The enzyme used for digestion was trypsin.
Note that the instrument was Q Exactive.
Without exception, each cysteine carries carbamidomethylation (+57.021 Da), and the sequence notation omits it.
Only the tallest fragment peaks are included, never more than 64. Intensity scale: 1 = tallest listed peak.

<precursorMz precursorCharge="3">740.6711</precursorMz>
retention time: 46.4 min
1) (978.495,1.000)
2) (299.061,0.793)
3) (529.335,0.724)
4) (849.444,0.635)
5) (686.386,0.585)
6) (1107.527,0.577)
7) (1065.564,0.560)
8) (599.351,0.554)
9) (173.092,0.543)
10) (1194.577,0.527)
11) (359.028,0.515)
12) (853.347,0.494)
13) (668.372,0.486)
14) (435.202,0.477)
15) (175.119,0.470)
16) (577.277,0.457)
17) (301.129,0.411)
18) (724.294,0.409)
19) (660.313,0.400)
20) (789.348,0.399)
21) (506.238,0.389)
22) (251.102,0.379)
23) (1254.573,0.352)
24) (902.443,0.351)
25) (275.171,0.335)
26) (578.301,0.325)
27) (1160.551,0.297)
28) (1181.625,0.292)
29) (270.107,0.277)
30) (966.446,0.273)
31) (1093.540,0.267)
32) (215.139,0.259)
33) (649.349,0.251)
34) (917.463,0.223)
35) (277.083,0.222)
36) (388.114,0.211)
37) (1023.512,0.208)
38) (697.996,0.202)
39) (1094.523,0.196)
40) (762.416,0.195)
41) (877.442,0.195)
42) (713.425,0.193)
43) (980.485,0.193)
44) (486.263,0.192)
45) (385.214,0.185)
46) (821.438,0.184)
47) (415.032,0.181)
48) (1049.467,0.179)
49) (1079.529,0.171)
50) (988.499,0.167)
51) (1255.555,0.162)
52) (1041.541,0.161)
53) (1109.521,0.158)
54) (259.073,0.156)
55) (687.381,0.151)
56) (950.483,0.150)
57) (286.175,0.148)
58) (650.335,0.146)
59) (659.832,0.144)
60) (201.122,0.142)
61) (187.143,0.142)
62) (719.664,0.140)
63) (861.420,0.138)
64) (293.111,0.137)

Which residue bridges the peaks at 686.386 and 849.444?
Taking the difference yields 163.058, in agreement with tyrosine (Y), residue mass 163.063.

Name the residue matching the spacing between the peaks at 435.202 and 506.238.
A difference of 71.036 is observed; it matches alanine (A), residue mass 71.037.

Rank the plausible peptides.
1) RIDTISYEEM[Oxidation]LEM[Oxidation]AACGAK | 99%

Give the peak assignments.
201.122 is y2-NH3; 275.171 is y3; 385.214 is b3; 435.202 is y4; 486.263 is b4; 506.238 is y5; 577.277 is y6; 599.351 is b5; 660.313 is y7-CH4SO; 668.372 is b6-H2O; 686.386 is b6; 849.444 is b7; 853.347 is y8; 902.443 is y9-CH4SO; 966.446 is y9; 978.495 is b8; 1079.529 is a9; 1107.527 is b9; 1254.573 is b10

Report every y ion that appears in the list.
y3, y4, y5, y6, y8 and y9.

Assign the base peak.
For m/z 978.495, the assignment is b8: the first 8 residues (RIDTISYE), charge 1+.

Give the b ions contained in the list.
b3, b4, b5, b6, b7, b8, b9 and b10.